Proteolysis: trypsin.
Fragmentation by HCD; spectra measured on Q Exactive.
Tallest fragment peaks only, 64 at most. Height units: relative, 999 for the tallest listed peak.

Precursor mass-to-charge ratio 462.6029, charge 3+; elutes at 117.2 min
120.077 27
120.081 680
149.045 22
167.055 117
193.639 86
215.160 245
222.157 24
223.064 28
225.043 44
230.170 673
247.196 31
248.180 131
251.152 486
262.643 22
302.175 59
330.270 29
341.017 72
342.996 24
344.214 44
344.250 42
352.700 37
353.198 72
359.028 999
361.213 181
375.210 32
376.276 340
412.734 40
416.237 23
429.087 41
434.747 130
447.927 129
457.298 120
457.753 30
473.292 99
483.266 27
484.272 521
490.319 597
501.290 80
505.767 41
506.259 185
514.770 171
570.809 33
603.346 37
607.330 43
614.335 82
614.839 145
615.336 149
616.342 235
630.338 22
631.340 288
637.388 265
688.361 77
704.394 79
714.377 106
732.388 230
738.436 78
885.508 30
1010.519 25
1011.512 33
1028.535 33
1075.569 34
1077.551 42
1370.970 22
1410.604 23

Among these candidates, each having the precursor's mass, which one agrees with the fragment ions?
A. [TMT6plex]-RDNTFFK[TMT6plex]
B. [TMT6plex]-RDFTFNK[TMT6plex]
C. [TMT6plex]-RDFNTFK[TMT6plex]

It is B, [TMT6plex]-RDFTFNK[TMT6plex]. Count of matched b and y ions: 8 for A, 10 for B and 8 for C.

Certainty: confident
Interpreted peaks:
imm(F): 120.081
b1²⁺: 193.639
intact tag: 230.170
b2²⁺: 251.152
b4²⁺: 375.210
y1: 376.276
y5-NH3²⁺: 434.747
y2-NH3: 473.292
b2-NH3: 484.272
y2: 490.319
b6²⁺: 505.767
b3-NH3: 631.340
y3: 637.388
b4-NH3: 732.388
y4: 738.436
y5: 885.508
b6: 1010.519